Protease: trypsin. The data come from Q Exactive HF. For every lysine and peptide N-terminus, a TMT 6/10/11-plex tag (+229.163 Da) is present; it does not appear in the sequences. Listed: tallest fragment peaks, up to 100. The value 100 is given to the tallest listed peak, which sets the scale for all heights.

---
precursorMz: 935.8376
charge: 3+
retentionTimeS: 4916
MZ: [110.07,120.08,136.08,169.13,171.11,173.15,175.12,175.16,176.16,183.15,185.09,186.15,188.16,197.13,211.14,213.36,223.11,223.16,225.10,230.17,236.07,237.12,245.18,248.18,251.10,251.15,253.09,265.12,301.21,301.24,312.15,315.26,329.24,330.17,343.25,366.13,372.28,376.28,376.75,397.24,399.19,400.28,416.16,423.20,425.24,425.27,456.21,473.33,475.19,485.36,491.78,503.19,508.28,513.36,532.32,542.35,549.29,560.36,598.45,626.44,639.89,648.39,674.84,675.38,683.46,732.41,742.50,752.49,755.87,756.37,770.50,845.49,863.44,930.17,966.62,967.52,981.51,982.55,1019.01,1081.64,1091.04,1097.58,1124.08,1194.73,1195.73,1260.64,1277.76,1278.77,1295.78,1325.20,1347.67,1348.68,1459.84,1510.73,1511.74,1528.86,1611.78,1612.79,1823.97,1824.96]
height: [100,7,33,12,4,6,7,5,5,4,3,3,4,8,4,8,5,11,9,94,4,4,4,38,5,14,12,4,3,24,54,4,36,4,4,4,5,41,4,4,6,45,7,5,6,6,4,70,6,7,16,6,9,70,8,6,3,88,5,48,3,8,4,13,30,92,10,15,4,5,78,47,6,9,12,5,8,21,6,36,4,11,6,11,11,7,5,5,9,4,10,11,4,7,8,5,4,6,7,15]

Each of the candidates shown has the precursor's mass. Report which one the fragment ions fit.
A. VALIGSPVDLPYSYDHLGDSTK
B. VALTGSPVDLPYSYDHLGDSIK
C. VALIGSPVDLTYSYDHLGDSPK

Option C.

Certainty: secure, 99%
Interpreted peaks: y1 (376.28), y2 (473.33), y3 (560.36), y4 (675.38), y5 (732.41), y6 (845.49), y7 (982.55), y7++ (491.78), y8 (1097.58), y8++ (549.29), y9 (1260.64), y10 (1347.67), y11 (1510.73), y11++ (755.87), y12 (1611.78), b1 (329.24), b2 (400.28), b3 (513.36), b4 (626.44), b5 (683.46), b6 (770.50), b8 (966.62), b9 (1081.64), b10 (1194.73), b11 (1295.78), b15 (1823.97), y3-H2O (542.35), b6-H2O (752.49), b11-H2O (1277.76), a1 (301.24), a2 (372.28), a3 (485.36), a4 (598.45), a6 (742.50), internal-PV-CO (169.13), internal-IG (171.11), internal-SP (185.09), internal-PV (197.13), internal-YS-CO (223.11), internal-HL-CO (223.16), internal-DH-CO (225.10), internal-TY-CO (237.12), internal-YS (251.10), internal-HL (251.15), internal-DH (253.09), internal-TY (265.12), internal-PVD (312.15), internal-DLT (330.17), internal-SYD (366.13), internal-SPVD (399.19), internal-YDH (416.16), internal-DHLG (423.20), internal-PVDL (425.24), internal-SYDH (503.19), immonium H (110.07), immonium Y (136.08), whole tag (230.17), y11++ isotope (756.37), b10 isotope (1195.73), b11-H2O isotope (1278.77), y10 isotope (1348.68), y11 isotope (1511.74), y12 isotope (1612.79)